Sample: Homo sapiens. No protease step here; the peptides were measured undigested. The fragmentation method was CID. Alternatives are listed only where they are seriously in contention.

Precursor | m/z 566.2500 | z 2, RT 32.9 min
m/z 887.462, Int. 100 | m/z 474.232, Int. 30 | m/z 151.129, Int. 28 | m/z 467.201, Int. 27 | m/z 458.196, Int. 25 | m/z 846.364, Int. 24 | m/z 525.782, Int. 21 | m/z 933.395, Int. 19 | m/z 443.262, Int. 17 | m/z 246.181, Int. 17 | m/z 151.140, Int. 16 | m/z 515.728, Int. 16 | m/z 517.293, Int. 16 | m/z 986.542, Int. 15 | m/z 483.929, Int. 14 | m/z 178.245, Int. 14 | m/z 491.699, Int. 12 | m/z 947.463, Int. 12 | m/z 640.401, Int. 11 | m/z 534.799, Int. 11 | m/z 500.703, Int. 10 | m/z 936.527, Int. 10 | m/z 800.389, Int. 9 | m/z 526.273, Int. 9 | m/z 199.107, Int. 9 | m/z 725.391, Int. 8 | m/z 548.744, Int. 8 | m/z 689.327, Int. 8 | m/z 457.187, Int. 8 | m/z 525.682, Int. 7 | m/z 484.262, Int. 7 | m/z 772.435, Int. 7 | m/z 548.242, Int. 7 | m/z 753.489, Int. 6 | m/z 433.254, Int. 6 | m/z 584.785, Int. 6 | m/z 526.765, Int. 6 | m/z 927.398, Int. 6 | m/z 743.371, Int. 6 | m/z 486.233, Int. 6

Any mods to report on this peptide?
No, nothing to report.

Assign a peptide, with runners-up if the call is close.
- TPSPYDHDSL (confidence 0.99)

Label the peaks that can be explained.
y8^2 467.20
y8-H2O^2 458.20
y7 846.36
y8 933.40
y9^2 515.73
b9-H2O^2 491.70
b9^2 500.70
b2 199.11
b8^2 457.19

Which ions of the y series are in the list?
y7, y8 and y9.

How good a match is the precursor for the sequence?
-2.3 ppm, based on a calculated m/z of 566.2513.

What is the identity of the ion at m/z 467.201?
The peak at m/z 467.201 is the ion y8^2, which here means the last 8 residues (SPYDHDSL), charge 2+.

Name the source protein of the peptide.
SAM and SH3 domain-containing protein 3 (SASH3, O75995), residues 185 to 194.